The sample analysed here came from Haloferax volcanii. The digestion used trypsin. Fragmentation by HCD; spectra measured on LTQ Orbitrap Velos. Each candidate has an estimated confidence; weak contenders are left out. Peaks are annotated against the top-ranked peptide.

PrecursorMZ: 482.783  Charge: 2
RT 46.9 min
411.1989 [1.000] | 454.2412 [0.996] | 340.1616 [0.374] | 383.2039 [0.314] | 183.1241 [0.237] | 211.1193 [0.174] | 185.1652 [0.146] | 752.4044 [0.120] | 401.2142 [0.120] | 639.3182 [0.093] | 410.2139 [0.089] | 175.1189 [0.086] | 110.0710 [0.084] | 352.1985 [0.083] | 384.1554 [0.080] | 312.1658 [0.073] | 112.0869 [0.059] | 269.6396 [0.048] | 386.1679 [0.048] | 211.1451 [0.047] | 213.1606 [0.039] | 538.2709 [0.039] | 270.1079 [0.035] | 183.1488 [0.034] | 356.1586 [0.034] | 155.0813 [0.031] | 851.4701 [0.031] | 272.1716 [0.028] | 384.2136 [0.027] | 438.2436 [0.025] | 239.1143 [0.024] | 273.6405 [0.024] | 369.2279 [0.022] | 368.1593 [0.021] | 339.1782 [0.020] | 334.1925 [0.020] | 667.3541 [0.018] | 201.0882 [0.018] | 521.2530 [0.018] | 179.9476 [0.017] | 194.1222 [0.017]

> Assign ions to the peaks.
- y1, 175.12
- y3, 401.21
- y4, 538.27
- y4++, 269.64
- y5, 639.32
- y6, 752.40
- y7, 851.47
- b2, 213.16
- y3-H2O, 383.20
- y4-NH3, 521.25
- a2, 185.17
- LTH internal, 352.20
- Imm-H, 110.07
- Imm-R-NH3, 112.09

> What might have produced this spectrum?
* LVLTHPER: near certain

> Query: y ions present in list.
y1, y3, y4, y5, y6 and y7.

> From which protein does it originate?
Winged helix-turn-helix transcriptional regulator (FQA18_15905, A0A558G7F8), residues 133 to 140.

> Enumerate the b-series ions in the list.
b2.